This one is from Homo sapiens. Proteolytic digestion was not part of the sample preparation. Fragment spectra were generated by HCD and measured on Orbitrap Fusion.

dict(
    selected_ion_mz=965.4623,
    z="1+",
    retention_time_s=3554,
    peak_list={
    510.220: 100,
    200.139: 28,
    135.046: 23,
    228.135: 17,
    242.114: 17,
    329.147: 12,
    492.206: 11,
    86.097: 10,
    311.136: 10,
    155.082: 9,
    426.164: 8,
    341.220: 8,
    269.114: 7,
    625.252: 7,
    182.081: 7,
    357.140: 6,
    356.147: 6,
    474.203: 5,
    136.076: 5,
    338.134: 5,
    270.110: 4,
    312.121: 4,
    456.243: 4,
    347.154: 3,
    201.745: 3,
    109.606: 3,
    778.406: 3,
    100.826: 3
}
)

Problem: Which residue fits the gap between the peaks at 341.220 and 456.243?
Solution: Taking the difference yields 115.023, in agreement with aspartate (D), residue mass 115.027.

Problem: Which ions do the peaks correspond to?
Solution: [(510.220, "y5"), (200.139, "a2"), (228.135, "b2"), (242.114, "internal PGS"), (329.147, "internal PGSS"), (492.206, "y5-H2O"), (86.097, "imm L/I"), (155.082, "internal PG"), (341.220, "b3"), (269.114, "y2"), (625.252, "y6"), (182.081, "y1"), (357.140, "internal DPGS"), (356.147, "y3"), (136.076, "imm Y"), (338.134, "y3-H2O"), (270.110, "internal DPG"), (456.243, "b4")]

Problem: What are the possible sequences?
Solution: NLLDPGSSY (0.99)

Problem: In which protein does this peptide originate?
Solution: PRKC apoptosis WT1 regulator protein (PAWR, Q96IZ0), residues 205 to 213.

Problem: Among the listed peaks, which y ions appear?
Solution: y1, y2, y3, y5 and y6.

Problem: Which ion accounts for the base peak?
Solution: m/z 510.220 is due to y5, that is, the last 5 residues (PGSSY), charge 1+.